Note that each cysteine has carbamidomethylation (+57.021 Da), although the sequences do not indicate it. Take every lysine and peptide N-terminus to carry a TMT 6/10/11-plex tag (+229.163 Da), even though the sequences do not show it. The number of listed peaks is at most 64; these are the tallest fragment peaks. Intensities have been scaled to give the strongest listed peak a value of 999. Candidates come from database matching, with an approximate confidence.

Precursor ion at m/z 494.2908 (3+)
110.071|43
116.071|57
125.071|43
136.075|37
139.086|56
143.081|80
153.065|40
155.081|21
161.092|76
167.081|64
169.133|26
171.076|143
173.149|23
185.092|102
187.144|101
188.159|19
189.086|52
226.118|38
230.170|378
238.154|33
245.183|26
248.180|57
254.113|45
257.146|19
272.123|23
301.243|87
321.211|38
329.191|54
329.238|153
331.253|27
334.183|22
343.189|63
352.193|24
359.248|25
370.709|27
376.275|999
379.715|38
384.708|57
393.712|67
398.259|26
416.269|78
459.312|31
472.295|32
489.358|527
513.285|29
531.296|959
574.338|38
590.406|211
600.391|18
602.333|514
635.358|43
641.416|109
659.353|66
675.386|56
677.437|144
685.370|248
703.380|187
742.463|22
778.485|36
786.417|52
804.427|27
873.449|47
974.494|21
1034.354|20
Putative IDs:
1. VSDATTSTLK, confident
Mods: only the fixed ones | Monoisotopic mass: 1479.8550 Da | Cleavages seen: 9 of 9 | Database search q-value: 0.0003 | Species: Mus musculus | Measured neutral mass: 1479.851 Da
Fragment assignments: int TS-28 (161.09) | int TS-18 (171.08) | int TS (189.09) | whole tag (230.17) | y2^2 (245.18) | a1 (301.24) | b1 (329.24) | y1-17 (359.25) | y1 (376.28) | b2-18 (398.26) | b2 (416.27) | y2 (489.36) | b3-18 (513.29) | b3 (531.30) | a4 (574.34) | y3 (590.41) | b4 (602.33) | a5 (675.39) | y4 (677.44) | b5-18 (685.37) | b5 (703.38) | y5 (778.49) | b6-18 (786.42) | b6 (804.43) | b7-18 (873.45) | b8-18 (974.49)

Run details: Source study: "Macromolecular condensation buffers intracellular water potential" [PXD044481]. The origin of the sample is Mus musculus. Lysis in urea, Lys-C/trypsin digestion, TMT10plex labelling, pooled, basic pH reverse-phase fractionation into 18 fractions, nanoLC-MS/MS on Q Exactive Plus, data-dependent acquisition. Recorded for this sample: material: primary lung fibroblasts; tmt channels: control, hypoosmotic, hyperosmotic, low temperature, high temperature (duplicates) mixed in one run. Proteolysis was carried out with trypsin. Spectra were acquired by HCD fragmentation.